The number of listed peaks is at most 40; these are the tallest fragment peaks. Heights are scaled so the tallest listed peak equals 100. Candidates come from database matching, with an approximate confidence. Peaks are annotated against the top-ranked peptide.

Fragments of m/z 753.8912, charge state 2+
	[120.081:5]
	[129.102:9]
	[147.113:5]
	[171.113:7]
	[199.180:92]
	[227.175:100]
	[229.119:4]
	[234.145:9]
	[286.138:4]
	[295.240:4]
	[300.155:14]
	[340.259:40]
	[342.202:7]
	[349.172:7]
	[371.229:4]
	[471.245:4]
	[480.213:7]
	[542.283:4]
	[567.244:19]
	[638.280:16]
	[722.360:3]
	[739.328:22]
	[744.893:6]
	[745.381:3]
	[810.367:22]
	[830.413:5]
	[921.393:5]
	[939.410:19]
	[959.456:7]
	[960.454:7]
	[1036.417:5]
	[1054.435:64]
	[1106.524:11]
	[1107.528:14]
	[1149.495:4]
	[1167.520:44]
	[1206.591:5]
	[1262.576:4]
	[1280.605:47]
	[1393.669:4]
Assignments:
y1 +K: 147.113
y2 +S: 234.145
y3 +D: 349.172
y4 +M: 480.213
y5 +S: 567.244
y6 +A: 638.280
y7 +T: 739.328
y8 +A: 810.367
y9 +E: 939.410
y10 +D: 1054.435
y11 +L: 1167.520
y12 +L: 1280.605
b2 +II: 227.175
b3 +L: 340.259
y1-H2O: 129.102
y9-H2O: 921.393
y10-H2O: 1036.417
a2: 199.180
p-NH3^2+: 745.381
int LD: 229.119
int LLD: 342.202
int LLDE: 471.245
Plausible peptides: {"IILLDEATASMDSK": 0.99}
Mods: none | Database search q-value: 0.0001 | Observed mass: 1505.768 Da

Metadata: The sample: run type: standard; material: synthetic tryptic peptide pool. Run on Orbitrap Fusion ETD, fragmented with HCD. Origin: chemical peptide synthesis.